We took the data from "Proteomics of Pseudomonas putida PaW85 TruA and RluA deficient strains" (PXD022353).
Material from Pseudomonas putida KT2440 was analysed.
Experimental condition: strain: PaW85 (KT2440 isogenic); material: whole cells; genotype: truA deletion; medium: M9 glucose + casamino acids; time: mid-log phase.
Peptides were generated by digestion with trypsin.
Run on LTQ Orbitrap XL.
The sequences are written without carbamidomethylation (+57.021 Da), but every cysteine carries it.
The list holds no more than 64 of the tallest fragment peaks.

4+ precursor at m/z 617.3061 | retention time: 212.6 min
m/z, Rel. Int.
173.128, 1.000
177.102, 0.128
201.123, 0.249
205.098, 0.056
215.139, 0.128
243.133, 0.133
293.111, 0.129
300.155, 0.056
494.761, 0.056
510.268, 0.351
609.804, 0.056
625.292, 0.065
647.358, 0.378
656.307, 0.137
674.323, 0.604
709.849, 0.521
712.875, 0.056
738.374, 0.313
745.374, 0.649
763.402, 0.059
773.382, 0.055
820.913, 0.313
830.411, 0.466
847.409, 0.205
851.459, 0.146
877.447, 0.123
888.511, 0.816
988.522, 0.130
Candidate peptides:
1. ADRPFSVGFAAETEHLLDYATR (confidence 99%)
Modified residues: none
Cleavages seen: 11 of 21
Protein: Coenzyme A biosynthesis bifunctional protein CoaBC (dfp, Q88C96)
Taxon: Pseudomonas putida
Observed mass: 2465.195 Da
Order taken from the database: A1-S6, A11-E12, T13-E14, Y19-R22
Marked peaks: 510.268: y_4, 625.292: y_5, 738.374: y_6, 851.459: y_7, 988.522: y_8, 494.761: y_8^2, 609.804: y_10^2, 709.849: y_12^2, 745.374: y_13^2, 847.409: y_15^2, 674.323: b_6, 773.382: b_7, 830.411: b_8, 656.307: b_6-18, 177.102: GF-28 internal, 205.098: GF internal